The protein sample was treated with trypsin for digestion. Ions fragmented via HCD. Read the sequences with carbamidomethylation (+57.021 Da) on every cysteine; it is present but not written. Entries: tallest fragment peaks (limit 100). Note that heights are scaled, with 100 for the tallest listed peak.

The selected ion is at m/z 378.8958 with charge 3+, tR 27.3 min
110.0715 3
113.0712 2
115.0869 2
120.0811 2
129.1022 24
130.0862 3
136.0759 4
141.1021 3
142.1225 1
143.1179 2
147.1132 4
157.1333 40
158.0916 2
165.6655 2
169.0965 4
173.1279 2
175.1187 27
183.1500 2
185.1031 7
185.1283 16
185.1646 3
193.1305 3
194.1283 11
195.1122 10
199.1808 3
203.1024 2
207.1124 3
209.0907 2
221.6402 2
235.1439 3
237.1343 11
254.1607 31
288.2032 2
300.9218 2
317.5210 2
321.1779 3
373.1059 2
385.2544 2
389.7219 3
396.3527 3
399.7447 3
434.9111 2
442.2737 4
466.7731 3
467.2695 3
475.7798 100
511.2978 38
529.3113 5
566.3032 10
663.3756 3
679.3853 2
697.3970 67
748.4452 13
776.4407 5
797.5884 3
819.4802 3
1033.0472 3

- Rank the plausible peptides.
  IAPRPASGPIR [99%]

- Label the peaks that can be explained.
  internal AP-CO = 141.1021 | a2 = 157.1333 | y1-NH3 = 158.0916 | internal AP = 169.0965 | y1 = 175.1187 | b2 = 185.1283 | y3++ = 193.1305 | y4++ = 221.6402 | internal PR = 254.1607 | y2 = 288.2032 | y9+++ = 317.5210 | y3 = 385.2544 | y4 = 442.2737 | y9-H2O++ = 466.7731 | y9-NH3++ = 467.2695 | y9++ = 475.7798 | y10++ = 511.2978 | y5 = 529.3113 | internal PRPASG = 566.3032 | y7-H2O = 679.3853 | y7 = 697.3970